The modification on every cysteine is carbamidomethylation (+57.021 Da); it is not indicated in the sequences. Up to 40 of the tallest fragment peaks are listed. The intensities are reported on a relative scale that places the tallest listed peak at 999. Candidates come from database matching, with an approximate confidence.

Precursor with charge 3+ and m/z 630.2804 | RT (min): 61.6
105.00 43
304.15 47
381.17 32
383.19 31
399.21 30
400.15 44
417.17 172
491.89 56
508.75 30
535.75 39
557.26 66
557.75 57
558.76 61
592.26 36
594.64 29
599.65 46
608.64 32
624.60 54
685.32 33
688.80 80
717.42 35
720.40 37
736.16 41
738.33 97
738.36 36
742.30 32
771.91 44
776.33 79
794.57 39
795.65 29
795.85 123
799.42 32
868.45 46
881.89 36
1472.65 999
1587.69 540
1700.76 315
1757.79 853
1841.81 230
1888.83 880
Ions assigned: y11 1472.65, precursor 1888.83, y14 1757.79, y12 1587.69, y13 1700.76, b7 776.33, y8^2+ 557.26, precursor-NH3^3+ 624.60, internal GIDP 383.19
Candidates:
1. MGIDPFDIREMNCYK: 0.90
PTMs: only the fixed ones; Chemical formula: C81H125N21O25S3; Monoisotopic mass: 1887.8318 Da; Precursor mass error: -6.6 ppm; Cleavages seen: 5 of 14; Precursor neutral mass: 1887.819 Da

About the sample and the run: Enzymatic digestion was performed using trypsin.